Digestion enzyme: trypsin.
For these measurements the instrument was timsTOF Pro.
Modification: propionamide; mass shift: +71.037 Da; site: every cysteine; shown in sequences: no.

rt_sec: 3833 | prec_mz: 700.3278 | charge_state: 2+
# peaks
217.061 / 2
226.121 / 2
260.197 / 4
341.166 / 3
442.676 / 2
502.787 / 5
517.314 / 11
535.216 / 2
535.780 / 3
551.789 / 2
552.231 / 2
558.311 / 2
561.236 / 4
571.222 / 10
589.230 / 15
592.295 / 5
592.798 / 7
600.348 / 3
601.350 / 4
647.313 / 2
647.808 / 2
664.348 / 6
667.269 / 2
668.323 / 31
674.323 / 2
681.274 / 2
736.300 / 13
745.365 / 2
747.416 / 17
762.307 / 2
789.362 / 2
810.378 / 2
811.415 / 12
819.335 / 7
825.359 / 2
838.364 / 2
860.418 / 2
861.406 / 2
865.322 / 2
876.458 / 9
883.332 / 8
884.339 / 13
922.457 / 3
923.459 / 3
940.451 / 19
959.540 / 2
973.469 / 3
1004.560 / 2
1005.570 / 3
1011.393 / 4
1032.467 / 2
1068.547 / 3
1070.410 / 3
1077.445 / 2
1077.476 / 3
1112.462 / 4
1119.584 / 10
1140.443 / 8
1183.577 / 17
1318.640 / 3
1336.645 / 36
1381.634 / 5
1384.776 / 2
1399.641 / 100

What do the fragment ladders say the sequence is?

Taking the precursor at m/z 700.3278 with its charge of 2+, we get a neutral mass of 1398.641 Da.

y series, read from the C-terminus, beginning at water plus a proton (19.018):
y2 260.197: +241.179 = a mass that would fit K + L/I
y4 517.314: +257.117 = a mass that would fit A + W, or E + Q
y5 664.348: +147.034 = M(+15.99)
y6 811.415: +147.067 = F
y7 940.451: +129.036 = E
y8 1068.547: +128.096 = K
y9 1183.577: +115.030 = D
Last y ion to MH+: 216.07 = a mass that would fit D + T, or E + S

For the b series, read from the N-terminus and start from a proton (1.007):
b? 217.061: +216.054 = a stretch that the mass alone does not identify
b? 589.230: +372.169 = a mass that would fit W + W
b? 736.300: +147.070 = F
b? 883.332: +147.032 = M(+15.99)
b? 1140.443: +257.111 = a mass that would fit A + W, or E + Q
MH+ less water exceeds the last b ion by 241.19, corresponding to a mass that would fit K + L/I

From these steps alone: (216.054 Da)DKEFM[Oxidation](257.111 Da)(241.179 Da).

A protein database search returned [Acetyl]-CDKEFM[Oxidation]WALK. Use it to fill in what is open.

- [Acetyl]-C[Propionamide]: calculated 216.057, observed 216.054
- WA: calculated 257.116, observed 257.111
- LK: calculated 241.179, observed 241.179
Total: 1398.631 Da calculated, 1398.641 Da from the precursor.

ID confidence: secure, 99%
Peak identities:
ion	m/z
b1	217.061
y2	260.197
y4	517.314
b7++	535.216
a4	561.236
b4-H2O	571.222
b4	589.230
y9++	592.295
y9++ M+1	592.798
y5-CH4SO	600.348
y5-NH3	647.313
y5	664.348
prec-CH4SO++	668.323
b5	736.300
y6-CH4SO	747.416
y6	811.415
b6-CH4SO	819.335
b6-H2O	865.322
y7-CH4SO	876.458
b6	883.332
y7-H2O	922.457
y7-H2O M+1	923.459
y7	940.451
y8-CH4SO	1004.560
y8	1068.547
y9-CH4SO	1119.584
b8	1140.443
y9	1183.577
prec	1399.641